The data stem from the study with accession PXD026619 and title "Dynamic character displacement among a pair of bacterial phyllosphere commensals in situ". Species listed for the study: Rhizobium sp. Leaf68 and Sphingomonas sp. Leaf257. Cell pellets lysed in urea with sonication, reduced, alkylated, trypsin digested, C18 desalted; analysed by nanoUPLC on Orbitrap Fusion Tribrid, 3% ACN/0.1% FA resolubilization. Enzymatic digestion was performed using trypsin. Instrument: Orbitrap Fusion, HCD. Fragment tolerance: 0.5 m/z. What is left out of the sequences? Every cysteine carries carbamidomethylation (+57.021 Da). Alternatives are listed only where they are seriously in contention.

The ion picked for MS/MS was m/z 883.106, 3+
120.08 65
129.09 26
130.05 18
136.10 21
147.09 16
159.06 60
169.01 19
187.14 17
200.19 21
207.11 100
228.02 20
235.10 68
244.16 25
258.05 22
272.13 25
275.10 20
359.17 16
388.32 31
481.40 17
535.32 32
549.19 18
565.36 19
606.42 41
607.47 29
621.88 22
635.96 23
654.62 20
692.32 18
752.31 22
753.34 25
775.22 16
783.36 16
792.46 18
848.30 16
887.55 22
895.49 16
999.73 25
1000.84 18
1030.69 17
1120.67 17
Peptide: SFINSTPHMNLVWGDENVAFLQK
Confidence: confident
Chemical formula: C120H179N31O35S
Theoretical neutral mass: 2646.2901 Da
Matched intensity: 55%
Protein: Probable malate:quinone oxidoreductase (mqo, A0ABU5LS70)
Residues whose order the peaks leave open: S1-F2, I3-S5, P7-N10, V12-W13, G14-V18
Fragment ions: 120.08 imm(F), 129.09 y1-18, 147.09 y1, 159.06 imm(W), 207.11 a2, 235.10 b2, 258.05 y2-17, 275.10 y2, 388.32 y3, 535.32 y4, 549.19 b5, 565.36 b10(2+), 606.42 y5, 621.88 b11(2+), 999.73 y17(2+), 1120.67 y10